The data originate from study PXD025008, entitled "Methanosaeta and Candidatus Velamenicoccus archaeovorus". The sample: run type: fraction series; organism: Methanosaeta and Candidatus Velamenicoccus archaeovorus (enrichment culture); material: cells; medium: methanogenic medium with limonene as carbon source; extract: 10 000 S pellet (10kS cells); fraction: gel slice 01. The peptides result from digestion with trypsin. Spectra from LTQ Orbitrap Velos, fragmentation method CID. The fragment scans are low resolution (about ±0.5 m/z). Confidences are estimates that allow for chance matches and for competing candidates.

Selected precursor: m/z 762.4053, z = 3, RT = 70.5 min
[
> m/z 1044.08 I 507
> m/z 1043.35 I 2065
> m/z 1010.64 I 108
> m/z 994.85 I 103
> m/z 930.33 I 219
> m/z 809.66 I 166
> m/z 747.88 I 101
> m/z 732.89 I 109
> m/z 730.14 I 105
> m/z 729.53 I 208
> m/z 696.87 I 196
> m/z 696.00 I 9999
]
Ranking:
1. VTPEQLDELLHPIINPAEEK [90%]
Mods: none; Chemical formula: C102H165N25O34; Theoretical neutral mass: 2284.1951 Da; Precursor error: -0.4 ppm; Matched intensity: 90%; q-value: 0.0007; Measured neutral mass: 2284.194 Da; Order not shown by the fragments: P3-E4, Q5-K20
Fragment assignments: 696.00: y18+++, 729.53: y19+++, 930.33: y16++, 1043.35: y18++